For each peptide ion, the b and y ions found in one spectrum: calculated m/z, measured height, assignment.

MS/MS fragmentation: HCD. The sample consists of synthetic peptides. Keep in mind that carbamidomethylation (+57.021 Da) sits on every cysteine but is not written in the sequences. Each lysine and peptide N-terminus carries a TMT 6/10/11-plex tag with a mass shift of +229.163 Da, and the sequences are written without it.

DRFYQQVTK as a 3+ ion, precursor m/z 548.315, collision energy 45
239.165/20 y2^2
251.153/340 b2^2
324.687/70 b3^2
345.197/260 b1
376.276/670 y1
406.219/80 b4^2
470.248/280 b5^2
477.323/1000 y2
501.298/60 b2
534.277/390 b6^2
576.392/340 y3
583.811/70 b7^2
634.335/20 b8^2
648.367/10 b3
649.875/60 y8^2
704.450/110 y4
811.430/80 b4
832.509/30 y5
939.489/110 b5
995.572/20 y6
1067.547/80 b6
1142.641/30 y7
1166.616/10 b7
1267.663/10 b8

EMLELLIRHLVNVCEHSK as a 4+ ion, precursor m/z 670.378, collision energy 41
300.687/170 y3^2
359.213/240 b1
376.276/550 y1
445.224/30 y5^2
455.602/20 b9^3
463.308/1000 y2
490.253/160 b2
493.297/30 b10^3
564.334/30 b12^3
600.367/300 y3
603.337/150 b3
614.370/340 b8^2
682.900/450 b9^2
729.409/120 y4
730.419/60 y16^3
732.380/430 b4
739.442/240 b10^2
788.976/130 b11^2
845.464/270 b5
845.997/410 b12^2
889.440/100 y5
895.532/60 b13^2
958.548/210 b6
1071.632/60 b7

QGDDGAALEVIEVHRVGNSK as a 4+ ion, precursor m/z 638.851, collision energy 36
358.229/44 b1
376.276/178 y1
445.274/67 y6^2
456.603/44 y10^3
463.308/22 y2
489.626/22 y11^3
513.804/244 y7^2
530.277/44 b3
563.338/355 y8^2
577.351/22 y3
617.693/244 y15^3
627.859/689 y9^2
634.372/111 y4
645.304/89 b4
684.401/1000 y10^2
702.326/289 b5
733.441/111 y5
733.936/645 y11^2
773.363/600 b6
798.457/778 y12^2
844.400/1000 b7
854.999/200 y13^2
890.518/89 y14^2
957.484/178 b8
1086.526/267 b9
1185.595/67 b10

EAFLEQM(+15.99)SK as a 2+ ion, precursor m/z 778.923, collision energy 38
359.213/1000 b1
376.276/520 y1
430.250/820 b2
463.308/380 y2
577.318/700 b3
610.343/20 y3
690.402/320 b4
738.402/70 y4
819.445/330 b5
867.444/10 y5
947.504/150 b6
980.528/10 y6

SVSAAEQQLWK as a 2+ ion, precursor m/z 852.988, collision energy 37
317.202/770 b1
376.276/970 y1
416.271/500 b2
503.303/580 b3
562.355/1000 y2
574.340/650 b4
645.377/610 b5
675.439/490 y3
774.419/670 b6
803.498/230 y4
902.478/520 b7
931.556/200 y5
1030.537/660 b8
1060.599/160 y6
1131.636/170 y7
1143.621/350 b9
1202.673/110 y8
1289.705/180 y9
1329.700/80 b10
1388.774/60 y10

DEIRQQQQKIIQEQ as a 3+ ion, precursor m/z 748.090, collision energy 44
147.076/330 y1
345.197/680 b1
372.216/140 b4^2
474.240/1000 b2
500.275/80 b6^2
564.304/90 b7^2
587.324/430 b3
628.333/270 b8^2
743.425/120 b4
828.473/70 y11^2
871.484/80 b5
999.542/70 b6
1127.601/60 b7
1255.659/120 b8

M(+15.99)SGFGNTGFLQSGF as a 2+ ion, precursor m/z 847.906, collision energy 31
166.086/350 y1
223.108/250 y2
310.140/180 y3
377.206/100 b1
438.198/260 y4
464.238/70 b2
521.259/90 b3
551.282/80 y5
668.328/240 b4
725.349/140 b5
839.392/380 b6
856.420/20 y8
940.440/230 b7
997.461/910 b8
1144.529/1000 b9
1257.614/520 b10
1385.672/100 b11

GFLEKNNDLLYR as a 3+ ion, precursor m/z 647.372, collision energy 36
175.119/420 y1
287.192/70 b1
338.182/60 y2
434.260/160 b2
451.266/40 y3
517.326/100 b5^2
547.344/120 b3
564.350/510 y4
574.347/60 b6^2
631.369/60 b7^2
632.864/110 y8^2
676.387/130 b4
679.377/40 y5
688.882/1000 b8^2
697.385/30 y9^2
745.424/330 b9^2
753.927/40 y10^2
793.420/50 y6
801.966/200 b10^2
827.462/40 y11^2
883.498/170 b11^2
907.463/70 y7

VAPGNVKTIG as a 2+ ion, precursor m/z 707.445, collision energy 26
329.239/690 b1
400.276/970 b2
507.811/70 y8^2
543.329/130 y9^2
554.350/20 b4
562.863/320 b7^2
613.387/340 b8^2
647.429/140 y4
668.393/60 b5
669.929/560 b9^2
746.497/50 y5
767.461/90 b6
860.540/30 y6
917.562/60 y7
1014.615/1000 y8
1085.652/630 y9

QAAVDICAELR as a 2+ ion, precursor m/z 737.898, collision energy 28
175.119/400 y1
288.203/750 y2
358.229/510 b1
417.246/30 y3
429.266/290 b2
488.283/50 y4
500.303/290 b3
599.371/210 b4
648.313/50 y5
714.398/1000 b5
761.397/920 y6
827.482/210 b6
876.424/170 y7
975.493/110 y8
987.513/90 b7
1046.530/170 y9
1058.550/80 b8
1117.567/310 y10
1187.593/240 b9
1300.677/60 b10

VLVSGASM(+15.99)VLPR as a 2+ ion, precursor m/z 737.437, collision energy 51
175.119/410 y1
272.172/420 y2
329.239/1000 b1
385.256/100 y3
442.323/780 b2
484.324/120 y4
541.391/250 b3
628.423/180 b4
685.445/350 b5
756.482/230 b6
843.514/190 b7

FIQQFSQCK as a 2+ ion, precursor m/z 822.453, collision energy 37
376.276/310 y1
377.239/1000 b1
490.323/490 b2
536.306/350 y2
618.381/470 b3
664.365/190 y3
746.440/390 b4
751.397/390 y4
893.508/200 b5
898.465/350 y5
980.540/110 b6
1026.524/200 y6
1108.599/90 b7
1154.583/220 y7
1267.667/150 y8
1268.630/110 b8

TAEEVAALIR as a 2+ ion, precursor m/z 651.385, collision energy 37
175.119/1000 y1
272.184/10 y5^2
288.203/100 y2
331.218/250 b1
401.287/50 y3
402.255/120 b2
472.324/70 y4
531.298/200 b3
543.361/100 y5
660.340/530 b4
759.409/370 b5
771.472/210 y7
830.446/480 b6
900.515/170 y8
901.483/850 b7
971.552/330 y9
1014.567/310 b8

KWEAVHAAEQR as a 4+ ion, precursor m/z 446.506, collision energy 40
175.119/110 y1
294.218/50 b1^2
303.178/260 y2
356.180/70 y6^2
387.257/80 b2^2
403.910/40 b6^3
427.589/10 b7^3
432.220/80 y3
451.779/1000 b3^2
487.297/900 b4^2
503.257/280 y4
536.831/420 b5^2
574.294/410 y5
587.428/10 b1
605.361/20 b6^2
711.353/70 y6
902.550/20 b3
973.587/30 b4